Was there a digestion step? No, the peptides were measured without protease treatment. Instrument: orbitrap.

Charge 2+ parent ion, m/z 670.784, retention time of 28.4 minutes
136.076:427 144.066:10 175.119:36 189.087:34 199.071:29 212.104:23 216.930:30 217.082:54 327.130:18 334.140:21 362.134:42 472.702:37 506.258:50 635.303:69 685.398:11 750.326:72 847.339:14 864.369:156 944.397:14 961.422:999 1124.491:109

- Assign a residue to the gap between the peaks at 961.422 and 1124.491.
  That is a gap of 163.069, so it matches tyrosine (Y) (residue mass 163.063).

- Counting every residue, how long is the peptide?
  11 residues.

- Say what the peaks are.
  175.119 is y1 | 506.258 is y4 | 635.303 is y5 | 750.326 is y6 | 864.369 is y7 | 961.422 is y8 | 1124.491 is y9 | 217.082 is b2 | 847.339 is y7-NH3 | 944.397 is y8-NH3 | 472.702 is y8-NH3++ | 199.071 is b2-H2O | 362.134 is b3-H2O | 189.087 is a2 | 212.104 is PN internal | 327.130 is PND internal | 136.076 is Y immonium

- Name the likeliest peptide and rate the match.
  #1 DTYPNDETTER: 0.99

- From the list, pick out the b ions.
  b2.

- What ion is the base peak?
  m/z 961.422 is labelled y8, which refers to the last 8 residues (PNDETTER), charge 1+.

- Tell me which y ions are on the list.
  y1, y4, y5, y6, y7, y8 and y9.